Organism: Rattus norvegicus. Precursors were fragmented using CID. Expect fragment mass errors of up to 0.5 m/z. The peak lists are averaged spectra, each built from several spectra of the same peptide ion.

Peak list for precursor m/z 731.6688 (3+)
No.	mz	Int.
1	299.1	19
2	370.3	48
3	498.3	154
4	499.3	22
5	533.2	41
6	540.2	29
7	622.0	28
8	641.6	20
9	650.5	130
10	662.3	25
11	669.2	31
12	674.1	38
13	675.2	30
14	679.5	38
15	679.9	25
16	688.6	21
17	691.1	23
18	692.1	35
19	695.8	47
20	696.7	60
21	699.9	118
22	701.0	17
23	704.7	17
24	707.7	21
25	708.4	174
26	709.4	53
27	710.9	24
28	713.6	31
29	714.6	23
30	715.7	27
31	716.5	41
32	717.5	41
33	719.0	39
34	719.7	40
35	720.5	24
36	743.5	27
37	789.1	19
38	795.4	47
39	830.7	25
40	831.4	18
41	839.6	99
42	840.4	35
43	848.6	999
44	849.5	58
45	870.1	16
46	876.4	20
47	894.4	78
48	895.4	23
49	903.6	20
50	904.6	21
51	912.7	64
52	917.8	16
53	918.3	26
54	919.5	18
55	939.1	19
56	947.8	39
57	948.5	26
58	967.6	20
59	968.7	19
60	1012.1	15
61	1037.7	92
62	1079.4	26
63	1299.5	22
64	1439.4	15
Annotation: 370.3 -> b4, 498.3 -> b5, 499.3 -> b5 M+1, 533.2 -> y4, 540.2 -> y8^2, 650.5 -> y10^2, 662.3 -> y5, 699.9 -> y11^2, 708.4 -> b7, 709.4 -> b7 M+1, 743.5 -> y12^2, 795.4 -> b8, 839.6 -> y14-H2O^2, 848.6 -> y14^2, 894.4 -> b9, 904.6 -> b16^2, 1037.7 -> b18^2, 1079.4 -> y8, 1299.5 -> y10
Suggested sequence: GIQAQPISVGYC(cam)EQEFEHT
Est. probability: 0.99
PTMs: carbamidomethylation on C12
Formula: C95H141N25O33S
Matched intensity: 63%
Backbone bonds with an ion: 10 of 18
Protein match: Beta-hexosaminidase subunit alpha (Hexa, Q641X3)
Organism: Rattus norvegicus
Residues the ladder does not order: G1-A4, P6-I7, G10-Y11, C12-Q14, E17-H18